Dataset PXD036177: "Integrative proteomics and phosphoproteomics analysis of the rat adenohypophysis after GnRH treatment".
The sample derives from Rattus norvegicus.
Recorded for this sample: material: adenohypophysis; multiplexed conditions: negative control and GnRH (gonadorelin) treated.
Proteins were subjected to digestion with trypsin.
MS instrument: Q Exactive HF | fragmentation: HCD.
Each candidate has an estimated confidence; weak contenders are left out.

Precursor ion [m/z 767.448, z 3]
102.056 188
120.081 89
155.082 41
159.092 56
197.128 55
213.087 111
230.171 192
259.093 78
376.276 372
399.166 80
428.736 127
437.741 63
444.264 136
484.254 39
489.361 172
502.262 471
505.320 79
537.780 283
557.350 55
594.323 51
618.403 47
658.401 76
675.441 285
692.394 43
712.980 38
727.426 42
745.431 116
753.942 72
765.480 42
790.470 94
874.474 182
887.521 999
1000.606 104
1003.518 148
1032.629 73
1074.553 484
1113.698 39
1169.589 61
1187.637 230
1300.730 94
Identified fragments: 887.521 -> y5 | 1074.553 -> b8 | 376.276 -> y1 | 675.441 -> y3 | 1187.637 -> b9 | 230.171 -> whole tag | 102.056 -> Imm-E | 874.474 -> b6 | 489.361 -> y2 | 1003.518 -> b7 | 444.264 -> y5(2+) | 745.431 -> b5 | 213.087 -> int PD | 1000.606 -> y6 | 790.470 -> y4 | 1300.730 -> b10 | 399.166 -> int PDW | 259.093 -> int EE | 658.401 -> b4 | 159.092 -> Imm-W | 557.350 -> b3 | 727.426 -> b5-H2O | 1113.698 -> y7
Best match: [TMT6plex]-LVDTSEEALLLPDWLK[TMT6plex]
Confidence: very strong, 99%
Close rivals: nothing close
Backbone bonds with an ion: 13 of 15
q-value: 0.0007
Neutral mass: 2299.322 Da
Order not shown by the fragments: L1-D3